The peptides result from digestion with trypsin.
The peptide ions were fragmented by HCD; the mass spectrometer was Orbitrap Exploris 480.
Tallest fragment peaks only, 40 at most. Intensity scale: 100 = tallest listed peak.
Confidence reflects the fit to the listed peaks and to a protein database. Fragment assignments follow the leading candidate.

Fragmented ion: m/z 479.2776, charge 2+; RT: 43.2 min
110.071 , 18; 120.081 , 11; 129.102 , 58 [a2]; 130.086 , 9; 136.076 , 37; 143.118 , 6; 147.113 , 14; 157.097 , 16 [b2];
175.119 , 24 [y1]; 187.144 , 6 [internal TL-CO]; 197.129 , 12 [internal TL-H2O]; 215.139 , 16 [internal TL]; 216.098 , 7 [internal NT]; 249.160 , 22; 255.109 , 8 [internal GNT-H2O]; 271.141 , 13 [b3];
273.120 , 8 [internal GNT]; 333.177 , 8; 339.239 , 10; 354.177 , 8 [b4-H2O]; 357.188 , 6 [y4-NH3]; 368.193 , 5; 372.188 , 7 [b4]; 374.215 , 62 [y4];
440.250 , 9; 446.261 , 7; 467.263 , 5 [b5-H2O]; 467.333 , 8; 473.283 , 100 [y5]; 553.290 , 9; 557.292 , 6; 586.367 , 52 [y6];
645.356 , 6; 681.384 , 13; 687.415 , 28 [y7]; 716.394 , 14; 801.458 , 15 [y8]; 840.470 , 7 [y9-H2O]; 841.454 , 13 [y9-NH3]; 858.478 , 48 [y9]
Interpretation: VGNTLVGAAR 0.99
Mods: none
Formula: C40H72N14O13
Matched intensity: 71%
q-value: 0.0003
Precursor neutral mass: 956.541 Da